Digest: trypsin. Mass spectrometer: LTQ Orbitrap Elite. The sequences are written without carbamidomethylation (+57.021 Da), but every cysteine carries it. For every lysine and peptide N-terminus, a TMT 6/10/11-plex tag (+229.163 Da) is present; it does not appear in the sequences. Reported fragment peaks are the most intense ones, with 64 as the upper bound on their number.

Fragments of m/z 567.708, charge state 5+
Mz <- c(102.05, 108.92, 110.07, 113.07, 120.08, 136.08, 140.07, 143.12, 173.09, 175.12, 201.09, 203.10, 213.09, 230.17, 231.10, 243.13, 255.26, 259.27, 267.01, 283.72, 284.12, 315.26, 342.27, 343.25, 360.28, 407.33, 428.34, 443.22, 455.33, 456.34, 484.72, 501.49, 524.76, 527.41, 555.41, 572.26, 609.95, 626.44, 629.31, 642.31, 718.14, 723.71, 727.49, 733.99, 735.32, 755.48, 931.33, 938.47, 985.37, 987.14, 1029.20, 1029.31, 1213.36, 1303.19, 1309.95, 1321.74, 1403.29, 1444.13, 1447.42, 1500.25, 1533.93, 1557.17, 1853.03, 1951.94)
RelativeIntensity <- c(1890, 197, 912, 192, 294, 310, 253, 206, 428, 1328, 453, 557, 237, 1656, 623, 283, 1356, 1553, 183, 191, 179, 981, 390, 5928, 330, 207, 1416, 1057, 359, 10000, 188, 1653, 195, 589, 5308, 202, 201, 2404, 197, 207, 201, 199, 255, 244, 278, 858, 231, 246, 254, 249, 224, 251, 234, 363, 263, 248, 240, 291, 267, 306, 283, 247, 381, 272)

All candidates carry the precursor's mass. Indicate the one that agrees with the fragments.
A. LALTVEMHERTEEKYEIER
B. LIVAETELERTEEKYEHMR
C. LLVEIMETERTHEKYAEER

Choice B (LIVAETELERTEEKYEHMR). b and y ion matches: 3 for A, 9 for B and 4 for C.

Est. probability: 0.99
Ions assigned: y1 +R 175.12, y3 +HM 443.22, y4 +E 572.26, y5 +Y 735.32, b1 +L 343.25, b2 +I 456.34, b3 +V 555.41, b4 +A 626.44, b5 +E 755.48, a1 315.26, a2 428.34, a3 527.41, a5 727.49, int(AE-CO) 173.09, int(AE) 201.09, int(ET-CO) 203.10, int(ET-H2O) 213.09, int(ET) 231.10, int(EL) 243.13, Imm-E 102.05, Imm-H 110.07, Imm-Y 136.08, cleaved tag 230.17